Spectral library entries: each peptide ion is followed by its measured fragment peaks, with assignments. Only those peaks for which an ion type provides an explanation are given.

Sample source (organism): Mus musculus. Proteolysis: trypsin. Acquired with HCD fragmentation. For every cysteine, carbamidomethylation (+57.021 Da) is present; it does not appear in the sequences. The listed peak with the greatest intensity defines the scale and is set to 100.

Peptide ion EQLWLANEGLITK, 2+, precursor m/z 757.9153
129.102 44% "y1-H2O+", 130.086 18% "y1-NH3+", 147.112 38% "y1+", 159.091 58% "imm(W)", 214.154 13% "internal QL-CO",
240.097 71% "b2-H2O+", 241.079 17% "b2-NH3+", 242.149 18% "internal QL", 248.160 21% "y2+", 258.108 100% "b2+",
272.174 24% "internal LW-CO", 300.168 25% "internal LW", 353.181 46% "b3-H2O+", 361.243 21% "y3+", 371.191 47% "b3+",
531.352 21% "y5+", 539.258 31% "b4-H2O+", 557.266 12% "b4+", 660.397 13% "y6+", 774.436 30% "y7+",
845.470 83% "y8+", 958.554 75% "y9+", 1144.633 47% "y10+"
How sure: confident, 99%